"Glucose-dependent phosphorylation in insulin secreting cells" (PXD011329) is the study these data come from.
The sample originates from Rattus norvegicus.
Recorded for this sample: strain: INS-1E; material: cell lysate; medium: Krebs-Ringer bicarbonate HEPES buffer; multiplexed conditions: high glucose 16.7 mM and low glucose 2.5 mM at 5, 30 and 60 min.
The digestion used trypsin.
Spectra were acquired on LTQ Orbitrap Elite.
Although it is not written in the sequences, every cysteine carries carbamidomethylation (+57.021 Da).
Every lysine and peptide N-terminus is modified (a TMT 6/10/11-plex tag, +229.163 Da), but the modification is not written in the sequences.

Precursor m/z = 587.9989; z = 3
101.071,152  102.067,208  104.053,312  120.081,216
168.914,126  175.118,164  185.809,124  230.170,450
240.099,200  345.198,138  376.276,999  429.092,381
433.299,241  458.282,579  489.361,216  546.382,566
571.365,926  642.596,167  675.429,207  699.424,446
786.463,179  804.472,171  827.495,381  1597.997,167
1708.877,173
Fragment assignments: 101.071 = immonium Q; 104.053 = immonium M; 230.170 = whole tag; 345.198 = b(1)+; 376.276 = y(1)+; 458.282 = b(2)+; 489.361 = y(2)+; 546.382 = y(3)+; 571.365 = b(3)+; 675.429 = y(4)+; 699.424 = b(4)+; 786.463 = y(5)-H2O+; 804.472 = y(5)+
Hits:
1. DLLQQMEEGLK (0.99)
Modifications: only the fixed ones
Formula: C71[13C]8H134N16[15N]2O24S
Precursor mass error: +0.0 ppm
Intensity explained: 68%
Bond coverage: 9 of 10
Neutral mass: 1760.975 Da